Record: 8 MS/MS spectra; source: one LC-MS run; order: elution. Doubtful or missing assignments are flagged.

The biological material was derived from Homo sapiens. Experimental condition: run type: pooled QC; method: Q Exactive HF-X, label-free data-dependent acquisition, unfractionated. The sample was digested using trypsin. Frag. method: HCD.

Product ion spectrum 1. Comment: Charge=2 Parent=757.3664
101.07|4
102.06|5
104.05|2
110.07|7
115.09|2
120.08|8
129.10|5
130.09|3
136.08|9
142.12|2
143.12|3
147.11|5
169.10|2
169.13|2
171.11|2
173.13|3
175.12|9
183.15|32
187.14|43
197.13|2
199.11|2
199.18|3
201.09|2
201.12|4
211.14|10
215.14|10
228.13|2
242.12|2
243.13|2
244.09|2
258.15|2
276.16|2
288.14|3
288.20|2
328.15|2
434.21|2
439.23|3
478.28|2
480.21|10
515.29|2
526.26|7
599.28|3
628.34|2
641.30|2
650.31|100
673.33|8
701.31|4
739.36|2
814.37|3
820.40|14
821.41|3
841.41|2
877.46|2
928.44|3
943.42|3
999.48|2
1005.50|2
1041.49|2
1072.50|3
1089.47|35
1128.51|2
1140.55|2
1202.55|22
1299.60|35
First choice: TIPIDGD[-18.0106]FFSYTR (confidence 0.45) / TIPID[-18.0106]GDFFSYTR (confidence 0.45)
From protein: Aldehyde dehydrogenase, mitochondrial (ALDH2, P05091)
Assigned peaks, assuming the first:
101.07|4 unknown
102.06|5 unknown
104.05|2 unknown
110.07|7 unknown
115.09|2 unknown
120.08|8 F immonium
129.10|5 unknown
130.09|3 unknown
136.08|9 Y immonium
142.12|2 unknown
143.12|3 unknown
147.11|5 unknown
169.10|2 unknown
169.13|2 unknown
171.11|2 unknown
173.13|3 unknown
175.12|9 y1
183.15|32 int. IP-CO
187.14|43 a2
197.13|2 b2-H2O
199.11|2 unknown
199.18|3 unknown
201.09|2 unknown
201.12|4 unknown
211.14|10 int. IP
215.14|10 b2
228.13|2 unknown
242.12|2 unknown
243.13|2 unknown
244.09|2 unknown
258.15|2 unknown
276.16|2 y2
288.14|3 unknown
288.20|2 unknown
328.15|2 unknown
434.21|2 unknown
439.23|3 y3
478.28|2 unknown
480.21|10 int. PIDGD[-18.0106]
515.29|2 unknown
526.26|7 y4
599.28|3 unknown
628.34|2 unknown
641.30|2 y11-H2O 2+
650.31|100 y11 2+
673.33|8 y5
701.31|4 unknown
739.36|2 unknown
814.37|3 unknown
820.40|14 y6
821.41|3 unknown
841.41|2 b8
877.46|2 unknown
928.44|3 unknown
943.42|3 unknown
999.48|2 unknown
1005.50|2 unknown
1041.49|2 unknown
1072.50|3 unknown
1089.47|35 y9
1128.51|2 unknown
1140.55|2 unknown
1202.55|22 y10
1299.60|35 y11

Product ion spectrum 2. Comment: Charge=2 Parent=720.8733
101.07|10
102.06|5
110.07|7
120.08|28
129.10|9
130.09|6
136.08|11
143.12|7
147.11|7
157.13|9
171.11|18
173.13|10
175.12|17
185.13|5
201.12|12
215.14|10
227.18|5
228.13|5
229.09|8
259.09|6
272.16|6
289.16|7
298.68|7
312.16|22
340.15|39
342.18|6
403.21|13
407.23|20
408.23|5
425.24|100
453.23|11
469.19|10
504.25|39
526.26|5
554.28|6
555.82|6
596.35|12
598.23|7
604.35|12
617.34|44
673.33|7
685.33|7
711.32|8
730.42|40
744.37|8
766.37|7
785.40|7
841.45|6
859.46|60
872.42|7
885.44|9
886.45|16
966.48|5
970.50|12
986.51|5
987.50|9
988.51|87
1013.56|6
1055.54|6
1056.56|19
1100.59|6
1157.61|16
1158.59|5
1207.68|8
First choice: LD[-18.0106]ELEELLTNNR (confidence 0.65) / LDE[-18.0106]LEELLTNNR (confidence 0.20) / none of these (confidence 0.15)
From protein: NADH dehydrogenase [ubiquinone] iron-sulfur protein 2, mitochondrial (NDUFS2, O75306)
Assigned peaks, assuming the first:
101.07|10 unknown
102.06|5 E immonium
110.07|7 unknown
120.08|28 unknown
129.10|9 unknown
130.09|6 unknown
136.08|11 unknown
143.12|7 unknown
147.11|7 unknown
157.13|9 unknown
171.11|18 unknown
173.13|10 unknown
175.12|17 y1
185.13|5 unknown
201.12|12 unknown
215.14|10 int. LT
227.18|5 int. LL
228.13|5 unknown
229.09|8 int. NN
259.09|6 int. EE
272.16|6 unknown
289.16|7 y2
298.68|7 unknown
312.16|22 a3
340.15|39 b3
342.18|6 unknown
403.21|13 y3
407.23|20 unknown
408.23|5 unknown
425.24|100 a4
453.23|11 b4
469.19|10 int. D[-18.0106]ELE
504.25|39 y4
526.26|5 unknown
554.28|6 unknown
555.82|6 unknown
596.35|12 unknown
598.23|7 unknown
604.35|12 unknown
617.34|44 y5
673.33|7 unknown
685.33|7 unknown
711.32|8 b6
730.42|40 y6
744.37|8 unknown
766.37|7 unknown
785.40|7 unknown
841.45|6 y7-H2O
859.46|60 y7
872.42|7 unknown
885.44|9 unknown
886.45|16 unknown
966.48|5 unknown
970.50|12 y8-H2O
986.51|5 unknown
987.50|9 unknown
988.51|87 y8
1013.56|6 unknown
1055.54|6 unknown
1056.56|19 unknown
1100.59|6 unknown
1157.61|16 unknown
1158.59|5 unknown
1207.68|8 unknown

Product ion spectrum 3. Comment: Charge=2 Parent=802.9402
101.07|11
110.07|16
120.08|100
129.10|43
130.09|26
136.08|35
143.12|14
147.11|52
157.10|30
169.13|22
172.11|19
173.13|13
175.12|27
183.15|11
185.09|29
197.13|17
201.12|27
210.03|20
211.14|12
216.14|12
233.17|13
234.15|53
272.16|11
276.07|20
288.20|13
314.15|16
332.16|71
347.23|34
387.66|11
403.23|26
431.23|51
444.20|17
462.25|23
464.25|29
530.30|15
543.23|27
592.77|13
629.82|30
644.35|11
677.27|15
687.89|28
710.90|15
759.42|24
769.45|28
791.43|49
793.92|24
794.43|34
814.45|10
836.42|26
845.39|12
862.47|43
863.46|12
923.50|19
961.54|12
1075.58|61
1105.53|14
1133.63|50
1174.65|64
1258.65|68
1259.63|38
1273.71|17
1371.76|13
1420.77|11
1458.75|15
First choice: SPFVVNVAPPLDLSK with a sodium ion in place of a proton (+21.982 Da) (unlocalised) (confidence 0.90)
From protein: Filamin-C (FLNC, Q14315)
Assigned peaks:
101.07|11 unknown
110.07|16 unknown
120.08|100 F immonium
129.10|43 y1-H2O
130.09|26 y1-NH3
136.08|35 unknown
143.12|14 unknown
147.11|52 y1
157.10|30 a2
169.13|22 unknown
172.11|19 unknown
173.13|13 int. LS-CO
175.12|27 unknown
183.15|11 int. PL-CO
185.09|29 b2
197.13|17 unknown
201.12|27 int. LS
210.03|20 unknown
211.14|12 int. PL
216.14|12 y2-H2O
233.17|13 unknown
234.15|53 y2
272.16|11 unknown
276.07|20 unknown
288.20|13 unknown
314.15|16 b3-H2O
332.16|71 b3
347.23|34 y3
387.66|11 unknown
403.23|26 a4
431.23|51 b4
444.20|17 unknown
462.25|23 unknown
464.25|29 unknown
530.30|15 b5
543.23|27 unknown
592.77|13 unknown
629.82|30 unknown
644.35|11 b6
677.27|15 unknown
687.89|28 unknown
710.90|15 y13 2+
759.42|24 y14 2+
769.45|28 unknown
791.43|49 y7
793.92|24 p-H2O 2+
794.43|34 p-NH3 2+
814.45|10 b8
836.42|26 unknown
845.39|12 unknown
862.47|43 y8
863.46|12 unknown
923.50|19 unknown
961.54|12 y9
1075.58|61 y10
1105.53|14 unknown
1133.63|50 unknown
1174.65|64 y11
1258.65|68 b12
1259.63|38 unknown
1273.71|17 y12
1371.76|13 unknown
1420.77|11 y13
1458.75|15 b14

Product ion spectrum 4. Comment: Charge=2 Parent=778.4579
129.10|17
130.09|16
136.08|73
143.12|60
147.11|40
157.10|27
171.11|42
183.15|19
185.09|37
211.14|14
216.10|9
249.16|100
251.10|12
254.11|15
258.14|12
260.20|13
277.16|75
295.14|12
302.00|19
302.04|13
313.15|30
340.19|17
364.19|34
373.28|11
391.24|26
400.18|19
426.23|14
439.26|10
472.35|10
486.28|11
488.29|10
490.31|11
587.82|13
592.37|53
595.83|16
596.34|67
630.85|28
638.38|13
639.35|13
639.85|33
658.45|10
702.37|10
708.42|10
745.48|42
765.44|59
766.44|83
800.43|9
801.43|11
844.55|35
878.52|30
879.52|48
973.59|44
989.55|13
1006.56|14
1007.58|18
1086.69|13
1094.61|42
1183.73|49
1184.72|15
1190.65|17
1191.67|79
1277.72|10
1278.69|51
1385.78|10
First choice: GISDPLEVSSVVIIK (confidence 0.90)
From protein: Titin (TTN, Q8WZ42)
Termini: one end was not made by the enzyme
Assigned peaks:
129.10|17 y1-H2O
130.09|16 y1-NH3
136.08|73 unknown
143.12|60 a2
147.11|40 y1
157.10|27 unknown
171.11|42 b2
183.15|19 unknown
185.09|37 unknown
211.14|14 unknown
216.10|9 unknown
249.16|100 unknown
251.10|12 unknown
254.11|15 unknown
258.14|12 b3
260.20|13 y2
277.16|75 unknown
295.14|12 unknown
302.00|19 unknown
302.04|13 unknown
313.15|30 unknown
340.19|17 int. PLE
364.19|34 unknown
373.28|11 y3
391.24|26 unknown
400.18|19 unknown
426.23|14 unknown
439.26|10 int. PLEV
472.35|10 y4
486.28|11 unknown
488.29|10 unknown
490.31|11 unknown
587.82|13 unknown
592.37|53 y11 2+
595.83|16 unknown
596.34|67 unknown
630.85|28 unknown
638.38|13 unknown
639.35|13 unknown
639.85|33 unknown
658.45|10 y6
702.37|10 unknown
708.42|10 unknown
745.48|42 y7
765.44|59 unknown
766.44|83 unknown
800.43|9 unknown
801.43|11 unknown
844.55|35 y8
878.52|30 unknown
879.52|48 unknown
973.59|44 y9
989.55|13 unknown
1006.56|14 unknown
1007.58|18 unknown
1086.69|13 y10
1094.61|42 unknown
1183.73|49 y11
1184.72|15 unknown
1190.65|17 unknown
1191.67|79 unknown
1277.72|10 unknown
1278.69|51 b13-H2O
1385.78|10 y13

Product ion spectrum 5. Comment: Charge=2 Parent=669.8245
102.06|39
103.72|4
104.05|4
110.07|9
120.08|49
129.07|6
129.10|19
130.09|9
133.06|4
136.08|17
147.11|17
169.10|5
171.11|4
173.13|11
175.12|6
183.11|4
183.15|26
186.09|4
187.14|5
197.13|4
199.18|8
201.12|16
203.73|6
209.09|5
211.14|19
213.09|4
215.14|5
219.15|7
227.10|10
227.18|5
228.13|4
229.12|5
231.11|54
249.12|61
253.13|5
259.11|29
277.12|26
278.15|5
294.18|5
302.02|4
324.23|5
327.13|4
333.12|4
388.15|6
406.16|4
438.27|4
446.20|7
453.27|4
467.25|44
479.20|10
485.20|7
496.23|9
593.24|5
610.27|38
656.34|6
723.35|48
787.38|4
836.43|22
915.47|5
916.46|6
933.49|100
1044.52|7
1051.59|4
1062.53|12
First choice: EFEPLLNW[+31.9898]MK (confidence 0.90)
From protein: Endoplasmin (HSP90B1, P14625)
Assigned peaks:
102.06|39 a1
103.72|4 unknown
104.05|4 M immonium
110.07|9 unknown
120.08|49 F immonium
129.07|6 unknown
129.10|19 y1-H2O
130.09|9 y1-NH3
133.06|4 unknown
136.08|17 unknown
147.11|17 y1
169.10|5 unknown
171.11|4 unknown
173.13|11 unknown
175.12|6 unknown
183.11|4 unknown
183.15|26 int. PL-CO
186.09|4 unknown
187.14|5 unknown
197.13|4 unknown
199.18|8 int. LL-CO
201.12|16 unknown
203.73|6 unknown
209.09|5 int. EP-H2O
211.14|19 int. PL
213.09|4 unknown
215.14|5 unknown
219.15|7 unknown
227.10|10 int. EP
227.18|5 int. LL
228.13|4 int. LN
229.12|5 unknown
231.11|54 unknown
249.12|61 a2
253.13|5 unknown
259.11|29 b2-H2O
277.12|26 b2
278.15|5 y2
294.18|5 unknown
302.02|4 unknown
324.23|5 int. PLL
327.13|4 unknown
333.12|4 int. NW[+31.9898]
388.15|6 b3-H2O
406.16|4 b3
438.27|4 int. PLLN
446.20|7 int. LNW[+31.9898]
453.27|4 int. EPLL
467.25|44 y7 2+
479.20|10 y3-NH3
485.20|7 b4-H2O
496.23|9 y3
593.24|5 y4-NH3
610.27|38 y4
656.34|6 int. PLLNW[+31.9898]
723.35|48 y5
787.38|4 int. PLLNW[+31.9898]M
836.43|22 y6
915.47|5 unknown
916.46|6 y7-NH3
933.49|100 y7
1044.52|7 y8-H2O
1051.59|4 unknown
1062.53|12 y8

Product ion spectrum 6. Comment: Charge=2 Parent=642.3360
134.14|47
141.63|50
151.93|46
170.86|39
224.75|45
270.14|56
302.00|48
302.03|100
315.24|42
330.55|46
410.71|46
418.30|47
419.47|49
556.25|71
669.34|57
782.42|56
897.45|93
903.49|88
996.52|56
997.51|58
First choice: TSVVDLLYW[+31.9898]R (confidence 0.85) / none of these (confidence 0.15)
From protein: Reticulon-4 (RTN4, Q9NQC3)
Assigned peaks:
134.14|47 unknown
141.63|50 unknown
151.93|46 unknown
170.86|39 unknown
224.75|45 unknown
270.14|56 b3-H2O
302.00|48 unknown
302.03|100 unknown
315.24|42 unknown
330.55|46 unknown
410.71|46 unknown
418.30|47 unknown
419.47|49 unknown
556.25|71 y3
669.34|57 y4
782.42|56 y5
897.45|93 y6
903.49|88 unknown
996.52|56 y7
997.51|58 unknown

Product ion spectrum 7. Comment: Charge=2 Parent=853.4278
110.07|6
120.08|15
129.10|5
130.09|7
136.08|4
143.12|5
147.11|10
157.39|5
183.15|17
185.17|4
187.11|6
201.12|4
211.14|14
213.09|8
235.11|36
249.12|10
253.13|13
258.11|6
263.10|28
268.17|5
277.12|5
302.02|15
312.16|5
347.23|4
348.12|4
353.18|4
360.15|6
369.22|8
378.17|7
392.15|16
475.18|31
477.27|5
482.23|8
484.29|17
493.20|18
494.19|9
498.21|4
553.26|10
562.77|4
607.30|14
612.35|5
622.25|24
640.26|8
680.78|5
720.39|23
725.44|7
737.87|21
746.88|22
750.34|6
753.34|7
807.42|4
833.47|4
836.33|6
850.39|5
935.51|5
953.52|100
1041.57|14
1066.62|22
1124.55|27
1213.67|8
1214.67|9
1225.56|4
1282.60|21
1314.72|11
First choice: DFETFLPMLQHISK (confidence 0.90)
From protein: Myosin light chain 3 (MYL3, P08590)
Termini: one end was not made by the enzyme
Assigned peaks:
110.07|6 H immonium
120.08|15 F immonium
129.10|5 y1-H2O
130.09|7 y1-NH3
136.08|4 unknown
143.12|5 unknown
147.11|10 y1
157.39|5 unknown
183.15|17 int. LP-CO
185.17|4 unknown
187.11|6 unknown
201.12|4 int. IS
211.14|14 int. LP
213.09|8 unknown
235.11|36 a2
249.12|10 int. TF
253.13|13 unknown
258.11|6 unknown
263.10|28 b2
268.17|5 unknown
277.12|5 int. FE
302.02|15 unknown
312.16|5 unknown
347.23|4 y3
348.12|4 unknown
353.18|4 unknown
360.15|6 int. FET-H2O
369.22|8 unknown
378.17|7 int. FET
392.15|16 b3
475.18|31 b4-H2O
477.27|5 y8 2+
482.23|8 unknown
484.29|17 y4
493.20|18 b4
494.19|9 unknown
498.21|4 unknown
553.26|10 unknown
562.77|4 unknown
607.30|14 int. PMLQH
612.35|5 y5
622.25|24 b5-H2O
640.26|8 b5
680.78|5 unknown
720.39|23 int. PMLQHI
725.44|7 y6
737.87|21 unknown
746.88|22 unknown
750.34|6 unknown
753.34|7 b6
807.42|4 unknown
833.47|4 unknown
836.33|6 unknown
850.39|5 b7
935.51|5 y8-H2O
953.52|100 y8
1041.57|14 unknown
1066.62|22 y9
1124.55|27 unknown
1213.67|8 y10
1214.67|9 y10 isotope
1225.56|4 unknown
1282.60|21 unknown
1314.72|11 y11

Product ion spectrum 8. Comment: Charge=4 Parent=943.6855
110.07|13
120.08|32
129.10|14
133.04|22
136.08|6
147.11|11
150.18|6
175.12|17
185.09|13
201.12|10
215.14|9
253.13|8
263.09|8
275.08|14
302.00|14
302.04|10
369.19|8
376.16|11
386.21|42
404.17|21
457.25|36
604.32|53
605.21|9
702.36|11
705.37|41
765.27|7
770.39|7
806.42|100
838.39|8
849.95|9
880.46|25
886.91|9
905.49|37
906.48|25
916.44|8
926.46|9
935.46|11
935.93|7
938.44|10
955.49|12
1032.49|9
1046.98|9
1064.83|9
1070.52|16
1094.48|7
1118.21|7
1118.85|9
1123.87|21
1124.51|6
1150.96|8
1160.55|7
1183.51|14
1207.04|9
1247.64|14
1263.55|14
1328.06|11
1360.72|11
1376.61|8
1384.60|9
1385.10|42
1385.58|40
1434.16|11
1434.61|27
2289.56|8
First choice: C[+39.9949]FIC[+57.0215]NSQDPYHETLNPDSHLIENVVTTFAPNR (confidence 0.40) / none of these (confidence 0.60)
Assigned peaks:
110.07|13 H immonium
120.08|32 F immonium
129.10|14 unknown
133.04|22 C(cam) immonium
136.08|6 Y immonium
147.11|11 unknown
150.18|6 unknown
175.12|17 y1
185.09|13 unknown
201.12|10 int. VT
215.14|9 int. TL
253.13|8 unknown
263.09|8 a2
275.08|14 int. C[+57.0215]N
302.00|14 unknown
302.04|10 unknown
369.19|8 y3-NH3
376.16|11 unknown
386.21|42 y3
404.17|21 b3
457.25|36 y4
604.32|53 y5
605.21|9 unknown
702.36|11 unknown
705.37|41 y6
765.27|7 b6
770.39|7 unknown
806.42|100 y7
838.39|8 unknown
849.95|9 unknown
880.46|25 unknown
886.91|9 unknown
905.49|37 y8
906.48|25 unknown
916.44|8 unknown
926.46|9 unknown
935.46|11 unknown
935.93|7 unknown
938.44|10 unknown
955.49|12 y17 2+
1032.49|9 unknown
1046.98|9 unknown
1064.83|9 unknown
1070.52|16 unknown
1094.48|7 unknown
1118.21|7 unknown
1118.85|9 unknown
1123.87|21 unknown
1124.51|6 unknown
1150.96|8 unknown
1160.55|7 unknown
1183.51|14 unknown
1207.04|9 unknown
1247.64|14 y11
1263.55|14 unknown
1328.06|11 unknown
1360.72|11 y12
1376.61|8 unknown
1384.60|9 b23 2+
1385.10|42 unknown
1385.58|40 unknown
1434.16|11 unknown
1434.61|27 unknown
2289.56|8 unknown